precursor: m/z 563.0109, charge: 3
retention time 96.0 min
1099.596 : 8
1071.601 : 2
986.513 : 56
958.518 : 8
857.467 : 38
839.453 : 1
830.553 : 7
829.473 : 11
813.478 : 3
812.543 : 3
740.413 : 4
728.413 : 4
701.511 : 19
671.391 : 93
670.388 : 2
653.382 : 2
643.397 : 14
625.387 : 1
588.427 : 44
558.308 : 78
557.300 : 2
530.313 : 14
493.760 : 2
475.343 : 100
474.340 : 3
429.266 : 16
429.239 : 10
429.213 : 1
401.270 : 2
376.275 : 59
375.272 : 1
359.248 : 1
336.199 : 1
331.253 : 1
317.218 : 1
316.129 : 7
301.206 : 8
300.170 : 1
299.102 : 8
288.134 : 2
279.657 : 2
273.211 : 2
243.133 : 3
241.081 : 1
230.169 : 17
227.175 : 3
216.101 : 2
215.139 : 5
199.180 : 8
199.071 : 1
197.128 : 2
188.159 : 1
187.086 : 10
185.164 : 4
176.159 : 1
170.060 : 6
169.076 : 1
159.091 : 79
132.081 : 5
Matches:
#1 (tmt)-AQELWELIVK(tmt) - 99%
Modifications: a TMT 6/10/11-plex tag on the N-terminus and a TMT 6/10/11-plex tag on K10 | Elemental formula: C74[13C]8H133N15[15N]2O20 | Bond coverage: 9 of 9 | Precursor neutral mass: 1686.011 Da | Order taken from the database: none
Identified fragments:
159.091	imm. W
199.180	internal LI-CO
215.139	internal EL-CO
227.175	internal LI
230.169	whole tag
243.133	internal EL
273.211	a1
288.134	internal WE-CO
300.170	internal LW
301.206	b1
316.129	internal WE
359.248	y1-NH3
376.275	y1
401.270	a2
429.213	internal ELW
429.266	b2
475.343	y2
530.313	a3
558.308	b3
588.427	y3
643.397	a4
653.382	b4-H2O
671.391	b4
701.511	y4
812.543	y5-H2O
829.473	a5
830.553	y5
839.453	b5-H2O
857.467	b5
958.518	a6
986.513	b6
1071.601	a7
1099.596	b7

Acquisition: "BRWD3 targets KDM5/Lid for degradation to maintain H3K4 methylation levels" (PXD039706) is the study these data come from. Species sampled: Drosophila melanogaster. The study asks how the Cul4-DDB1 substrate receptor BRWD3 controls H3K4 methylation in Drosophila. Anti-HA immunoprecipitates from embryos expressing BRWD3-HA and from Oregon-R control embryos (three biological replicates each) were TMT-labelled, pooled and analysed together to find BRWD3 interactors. The sample: material: embryos; time: 18-24 h after egg laying; extract: anti-HA immunoprecipitation; mixed conditions: BRWD3-HA IP and Oregon-R control IP, 3 replicates each. Proteolysis was carried out with trypsin. Instrument: Orbitrap Fusion; fragmentation: HCD.